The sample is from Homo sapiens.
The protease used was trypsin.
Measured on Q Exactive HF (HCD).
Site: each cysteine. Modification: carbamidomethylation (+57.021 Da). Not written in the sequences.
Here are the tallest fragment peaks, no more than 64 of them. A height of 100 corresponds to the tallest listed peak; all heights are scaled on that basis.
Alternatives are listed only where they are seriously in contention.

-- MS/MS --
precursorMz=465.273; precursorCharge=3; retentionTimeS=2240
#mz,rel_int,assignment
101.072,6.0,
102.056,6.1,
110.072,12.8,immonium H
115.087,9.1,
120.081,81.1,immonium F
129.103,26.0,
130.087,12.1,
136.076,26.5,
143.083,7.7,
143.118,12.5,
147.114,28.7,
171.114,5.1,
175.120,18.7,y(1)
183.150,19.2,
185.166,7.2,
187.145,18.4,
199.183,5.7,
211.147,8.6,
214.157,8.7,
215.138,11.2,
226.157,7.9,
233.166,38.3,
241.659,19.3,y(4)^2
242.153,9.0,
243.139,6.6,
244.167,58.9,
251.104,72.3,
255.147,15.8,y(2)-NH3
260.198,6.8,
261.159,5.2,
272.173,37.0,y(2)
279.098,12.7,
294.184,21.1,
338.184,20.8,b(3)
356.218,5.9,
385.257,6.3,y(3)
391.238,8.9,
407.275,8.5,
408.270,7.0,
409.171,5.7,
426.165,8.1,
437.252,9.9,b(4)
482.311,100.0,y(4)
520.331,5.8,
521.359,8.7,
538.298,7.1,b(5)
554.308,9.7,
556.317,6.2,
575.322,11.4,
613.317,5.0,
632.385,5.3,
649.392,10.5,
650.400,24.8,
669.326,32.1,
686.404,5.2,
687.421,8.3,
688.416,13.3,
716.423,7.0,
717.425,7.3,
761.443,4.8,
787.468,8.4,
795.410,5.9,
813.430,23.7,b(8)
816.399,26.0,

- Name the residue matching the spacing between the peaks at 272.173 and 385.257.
  The interval measures 113.084 and matches leucine or isoleucine (L/I), residue mass 113.084.

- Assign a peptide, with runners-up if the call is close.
  TVHVTFAGVPIPR, very strong, 99%

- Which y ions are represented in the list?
  y1, y2, y3 and y4.

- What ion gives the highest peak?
  The signal at m/z 482.311 is annotated y(4): the last 4 residues (PIPR), charge 1+.

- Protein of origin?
  Filamin-A (FLNA, P21333), residues 455 to 467.